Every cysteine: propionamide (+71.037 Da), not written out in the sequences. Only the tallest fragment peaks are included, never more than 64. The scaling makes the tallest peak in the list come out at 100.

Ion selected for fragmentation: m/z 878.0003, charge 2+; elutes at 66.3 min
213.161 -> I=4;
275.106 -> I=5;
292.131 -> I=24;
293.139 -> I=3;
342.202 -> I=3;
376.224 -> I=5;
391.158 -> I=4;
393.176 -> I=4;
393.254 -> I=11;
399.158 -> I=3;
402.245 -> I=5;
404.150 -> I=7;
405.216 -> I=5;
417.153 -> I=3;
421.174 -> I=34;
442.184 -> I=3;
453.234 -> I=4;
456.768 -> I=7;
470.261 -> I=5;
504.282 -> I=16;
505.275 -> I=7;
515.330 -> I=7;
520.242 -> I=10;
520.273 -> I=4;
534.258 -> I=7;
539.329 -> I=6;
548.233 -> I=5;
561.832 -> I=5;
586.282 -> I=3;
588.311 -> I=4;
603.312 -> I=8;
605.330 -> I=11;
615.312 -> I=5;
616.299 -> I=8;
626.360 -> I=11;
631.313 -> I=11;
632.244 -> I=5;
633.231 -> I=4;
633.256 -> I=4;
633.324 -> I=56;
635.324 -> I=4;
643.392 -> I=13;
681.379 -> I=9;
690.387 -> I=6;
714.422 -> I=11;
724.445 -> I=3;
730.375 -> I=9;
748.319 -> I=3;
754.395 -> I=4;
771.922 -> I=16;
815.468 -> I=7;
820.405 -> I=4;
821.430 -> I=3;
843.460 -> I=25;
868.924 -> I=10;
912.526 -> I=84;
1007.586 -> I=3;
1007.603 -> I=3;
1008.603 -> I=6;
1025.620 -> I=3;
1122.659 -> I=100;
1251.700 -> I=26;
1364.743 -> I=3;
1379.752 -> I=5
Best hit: LVYQEPIPTAQLVQR
Confidence: very high, 99%
Formula: C80H131N21O23
Mass error: +7.6 ppm
Bonds covered: 11 of 14
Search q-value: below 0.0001
Protein match: Proteasome subunit alpha type-2 (PSMA2, P25787)
Organism: Homo sapiens
Neutral mass: 1753.986 Da
Peak annotations: {"b2": 213.161, "internal-YQ": 292.131, "b3": 376.224, "y3": 402.245, "internal-YQE": 421.174, "y8++": 456.768, "b4": 504.282, "y4": 515.330, "internal-VYQE": 520.242, "y10++": 561.832, "a5": 605.330, "b5-H2O": 615.312, "b5-NH3": 616.299, "y11++": 626.360, "b5": 633.324, "y5": 643.392, "y12-H2O++": 681.379, "y12++": 690.387, "y6": 714.422, "b6": 730.375, "y13++": 771.922, "y7": 815.468, "b7": 843.460, "y8": 912.526, "y9-H2O": 1007.603, "y9": 1025.620, "y10": 1122.659, "y11": 1251.700, "y12": 1379.752}

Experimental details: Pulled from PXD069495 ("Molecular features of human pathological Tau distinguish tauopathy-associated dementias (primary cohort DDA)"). The sample material stems from Homo sapiens. Sample details: material: cerebral cortex; clinical group: chronic traumatic encephalopathy; extract: sarkosyl-insoluble fraction. Enzyme: trypsin. Measured on timsTOF Pro.